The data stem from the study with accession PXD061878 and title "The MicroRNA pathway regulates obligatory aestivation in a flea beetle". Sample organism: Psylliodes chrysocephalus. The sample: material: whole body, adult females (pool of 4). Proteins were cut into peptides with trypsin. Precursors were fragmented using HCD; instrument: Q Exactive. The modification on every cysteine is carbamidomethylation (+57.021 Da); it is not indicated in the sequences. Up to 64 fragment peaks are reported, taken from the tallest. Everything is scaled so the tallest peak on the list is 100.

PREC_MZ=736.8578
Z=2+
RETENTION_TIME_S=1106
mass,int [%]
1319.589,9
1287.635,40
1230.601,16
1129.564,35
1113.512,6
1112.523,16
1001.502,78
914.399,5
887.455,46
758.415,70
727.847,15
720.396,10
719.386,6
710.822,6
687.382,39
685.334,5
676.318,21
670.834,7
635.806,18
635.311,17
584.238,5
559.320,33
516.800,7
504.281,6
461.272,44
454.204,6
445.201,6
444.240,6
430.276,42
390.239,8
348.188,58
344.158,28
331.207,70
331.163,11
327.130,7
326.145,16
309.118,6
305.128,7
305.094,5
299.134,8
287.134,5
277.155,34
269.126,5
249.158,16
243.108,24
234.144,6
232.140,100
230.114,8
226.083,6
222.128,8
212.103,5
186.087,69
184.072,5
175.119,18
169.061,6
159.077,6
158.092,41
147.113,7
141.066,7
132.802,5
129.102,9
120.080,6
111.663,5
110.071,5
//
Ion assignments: 141.066 int(GT-H2O), 158.092 a2, 159.077 int(GT), 169.061 b2-NH3, 175.119 y1, 186.087 b2, 212.103 int(TQ-H2O), 226.083 b3-NH3, 230.114 int(TQ), 232.140 y2, 243.108 b3, 269.126 int(GTQ-H2O), 287.134 int(GTQ), 326.145 b4-H2O, 327.130 b4-NH3, 331.207 y3, 344.158 b4, 430.276 y4, 444.240 y8 2+, 454.204 b5-H2O, 559.320 y5, 635.311 y12-H2O 2+, 635.806 y12-NH3 2+, 670.834 y13-H2O 2+, 687.382 y6, 727.847 precursor-H2O 2+, 758.415 y7, 887.455 y8, 914.399 b9, 1001.502 y9, 1112.523 y10-NH3, 1129.564 y10, 1230.601 y11, 1287.635 y12
ID: NAGTQNEAQEVVGR
How sure: secure, 99%
Molecular formula: C58H97N21O24 | Error: -0.3 ppm | Share of listed intensity explained: 73% | Observed mass: 1471.701 Da | Stretches of unproven order: N1-A2